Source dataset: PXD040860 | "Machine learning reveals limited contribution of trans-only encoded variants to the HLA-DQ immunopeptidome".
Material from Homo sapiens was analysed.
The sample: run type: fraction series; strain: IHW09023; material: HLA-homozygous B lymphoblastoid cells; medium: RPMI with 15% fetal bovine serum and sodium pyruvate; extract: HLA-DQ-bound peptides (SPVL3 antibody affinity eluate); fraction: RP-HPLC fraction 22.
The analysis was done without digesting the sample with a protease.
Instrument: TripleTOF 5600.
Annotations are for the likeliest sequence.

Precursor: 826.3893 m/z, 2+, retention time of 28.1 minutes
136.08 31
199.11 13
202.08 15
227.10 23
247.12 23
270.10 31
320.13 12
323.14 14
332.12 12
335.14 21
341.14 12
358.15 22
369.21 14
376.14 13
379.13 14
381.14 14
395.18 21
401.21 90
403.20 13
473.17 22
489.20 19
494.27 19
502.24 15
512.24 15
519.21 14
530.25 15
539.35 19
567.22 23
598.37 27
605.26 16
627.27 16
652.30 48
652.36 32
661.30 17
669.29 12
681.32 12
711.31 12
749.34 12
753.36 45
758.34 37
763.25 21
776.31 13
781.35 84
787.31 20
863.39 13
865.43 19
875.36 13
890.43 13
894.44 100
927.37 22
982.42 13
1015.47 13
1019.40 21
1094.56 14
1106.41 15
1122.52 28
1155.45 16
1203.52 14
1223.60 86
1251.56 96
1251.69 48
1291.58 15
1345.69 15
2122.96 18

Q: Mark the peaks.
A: y2 +DI 247.12; y4 +PG 401.21; y5 +E 530.25; y6 +M 661.30; y7 +P 758.34; b6 652.30; b7 +E 781.35; b8 +I 894.44; b10 +PM 1122.52; b11 +E 1251.56; y5-H2O 512.24; y9-H2O 982.42; internal PME 358.15

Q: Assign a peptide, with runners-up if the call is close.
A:
1) [-17.0265]-QPRTADEIPMEPGDI 0.99

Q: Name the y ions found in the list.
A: y2, y4, y5, y6 and y7.

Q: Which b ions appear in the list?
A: b6, b7, b8, b10 and b11.

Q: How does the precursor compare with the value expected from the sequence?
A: Calc. m/z 826.3852, error +4.9 ppm.

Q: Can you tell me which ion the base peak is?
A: m/z 894.44 is identified as b8, representing the first 8 residues (QPRTADEI), charge 1+.